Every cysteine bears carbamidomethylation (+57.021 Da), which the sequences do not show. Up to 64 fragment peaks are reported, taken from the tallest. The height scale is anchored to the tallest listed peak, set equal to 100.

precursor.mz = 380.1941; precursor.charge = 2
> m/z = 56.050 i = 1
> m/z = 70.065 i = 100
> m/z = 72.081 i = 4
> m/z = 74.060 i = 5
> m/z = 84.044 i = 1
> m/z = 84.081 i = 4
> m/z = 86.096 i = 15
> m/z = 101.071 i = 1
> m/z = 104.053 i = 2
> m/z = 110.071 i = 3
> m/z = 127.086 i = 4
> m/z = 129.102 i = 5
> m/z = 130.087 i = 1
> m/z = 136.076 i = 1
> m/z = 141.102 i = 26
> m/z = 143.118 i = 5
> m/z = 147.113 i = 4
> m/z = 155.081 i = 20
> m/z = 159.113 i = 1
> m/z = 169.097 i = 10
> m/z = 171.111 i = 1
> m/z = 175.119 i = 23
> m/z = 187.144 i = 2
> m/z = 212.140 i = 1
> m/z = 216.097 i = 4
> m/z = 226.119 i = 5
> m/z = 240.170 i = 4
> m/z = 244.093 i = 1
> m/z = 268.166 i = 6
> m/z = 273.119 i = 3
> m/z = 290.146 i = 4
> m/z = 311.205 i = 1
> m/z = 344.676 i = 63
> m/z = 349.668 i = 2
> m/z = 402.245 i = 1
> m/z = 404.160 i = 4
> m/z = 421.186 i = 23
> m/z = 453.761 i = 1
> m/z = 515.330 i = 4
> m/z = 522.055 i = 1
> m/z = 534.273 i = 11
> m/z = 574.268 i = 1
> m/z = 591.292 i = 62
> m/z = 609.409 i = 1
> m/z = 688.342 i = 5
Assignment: APGIMDR
Estimated probability: 99%
Modified residues: none | Chemical formula: C31H54N10O10S | Monoisotopic mass: 758.3745 Da | Precursor mass error: -1.1 ppm | Matched intensity: 88% | Bonds covered: 6 of 6 | Residues the ladder does not order: none
Annotated peaks:
ion	m/z
imm(P)	70.065
imm(L/I)	86.096
imm(M)	104.053
int(PG-CO)	127.086
a2+	141.102
int(GI-CO)	143.118
int(PG)	155.081
b2+	169.097
int(GI)	171.111
y1+	175.119
b3+	226.119
int(PGI)	268.166
y2-NH3+	273.119
y2+	290.146
y6++	344.676
y3-NH3+	404.160
y3+	421.186
y4+	534.273
y5-NH3+	574.268
y5+	591.292
y6+	688.342

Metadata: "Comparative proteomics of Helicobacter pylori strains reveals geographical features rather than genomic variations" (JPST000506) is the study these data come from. The sample: organism: Helicobacter pylori. Digestion: trypsin.